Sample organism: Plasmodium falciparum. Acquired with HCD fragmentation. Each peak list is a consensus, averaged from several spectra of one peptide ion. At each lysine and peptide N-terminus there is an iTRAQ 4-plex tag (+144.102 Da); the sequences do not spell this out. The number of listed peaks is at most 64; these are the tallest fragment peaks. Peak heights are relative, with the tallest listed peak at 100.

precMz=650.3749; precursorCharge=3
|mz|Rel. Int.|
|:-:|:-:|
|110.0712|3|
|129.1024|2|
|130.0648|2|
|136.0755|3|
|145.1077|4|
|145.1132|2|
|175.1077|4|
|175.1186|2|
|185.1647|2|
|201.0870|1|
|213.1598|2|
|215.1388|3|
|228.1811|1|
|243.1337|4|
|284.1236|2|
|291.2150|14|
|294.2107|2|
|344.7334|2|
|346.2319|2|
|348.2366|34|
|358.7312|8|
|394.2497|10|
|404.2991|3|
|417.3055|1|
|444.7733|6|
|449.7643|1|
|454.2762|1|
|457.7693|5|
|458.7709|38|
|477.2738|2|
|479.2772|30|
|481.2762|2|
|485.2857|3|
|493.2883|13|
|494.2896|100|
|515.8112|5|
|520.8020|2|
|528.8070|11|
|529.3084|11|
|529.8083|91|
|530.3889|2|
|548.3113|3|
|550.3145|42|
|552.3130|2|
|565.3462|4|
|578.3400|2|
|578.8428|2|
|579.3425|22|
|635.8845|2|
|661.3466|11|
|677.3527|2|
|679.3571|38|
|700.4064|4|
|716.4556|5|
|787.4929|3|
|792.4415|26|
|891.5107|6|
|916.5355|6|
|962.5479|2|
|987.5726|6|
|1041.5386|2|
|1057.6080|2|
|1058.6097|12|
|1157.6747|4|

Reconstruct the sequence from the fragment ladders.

The precursor at m/z 650.3749 with charge 3+ has a neutral mass of 1948.103 Da.

We read the y series from the C-terminus, starting from water plus a proton (19.018):
y1 291.2150: +272.1972 = K(+144.10)
y2 348.2366: +57.0216 = G
y3 479.2772: +131.0406 = M
y4 550.3145: +71.0373 = A
y5 679.3571: +129.0426 = E
y6 792.4415: +113.0844 = L/I
y7 891.5107: +99.0692 = V
y8 962.5479: +71.0372 = A
Step from the last y ion to MH+: 986.56 = an open gap

Starting from a proton (1.007), the b series reads from the N-terminus:
b1 417.3055: +416.2982 = K(+144.10) with the terminal +144.10
b2 530.3889: +113.0834 = L/I
b ion 716.4556: +186.0667 = a gap consistent with W, or A + D, or E + G
b ion 787.4929: +71.0373 = A
b ion 916.5355: +129.0426 = E
b ion 987.5726: +71.0371 = A
b ion 1058.6097: +71.0371 = A
b ion 1157.6747: +99.0650 = V

Combined: KL<186.0667>AEAAVLEAMGK. These steps give only the mass of each gap. Leu and Ile weigh the same, so both are written L.

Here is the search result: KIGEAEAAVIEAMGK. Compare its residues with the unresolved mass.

The gap of 186.0667 is GE, calculated 186.064.
The whole peptide comes to 1948.103 Da, against 1948.103 measured.

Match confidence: secure, 99%
Peak identities:
m/z 145.1077: cleaved tag
m/z 185.1647: VI-28 internal
m/z 201.0870: EA internal
m/z 213.1598: VI internal
m/z 215.1388: IE-28 internal
m/z 243.1337: IE internal
m/z 291.2150: y(1)
m/z 294.2107: b(3)^2
m/z 348.2366: y(2)
m/z 358.7312: b(4)^2
m/z 394.2497: b(5)^2
m/z 417.3055: b(1)
m/z 449.7643: b(6)-18^2
m/z 458.7709: b(6)^2
m/z 479.2772: y(3)
m/z 485.2857: b(7)-18^2
m/z 494.2896: b(7)^2
m/z 520.8020: b(8)-18^2
m/z 529.8083: b(8)^2
m/z 530.3889: b(2)
m/z 550.3145: y(4)
m/z 579.3425: b(9)^2
m/z 635.8845: b(10)^2
m/z 661.3466: y(5)-18
m/z 679.3571: y(5)
m/z 700.4064: b(11)^2
m/z 716.4556: b(4)
m/z 787.4929: b(5)
m/z 792.4415: y(6)
m/z 891.5107: y(7)
m/z 916.5355: b(6)
m/z 962.5479: y(8)
m/z 987.5726: b(7)
m/z 1058.6097: b(8)
m/z 1157.6747: b(9)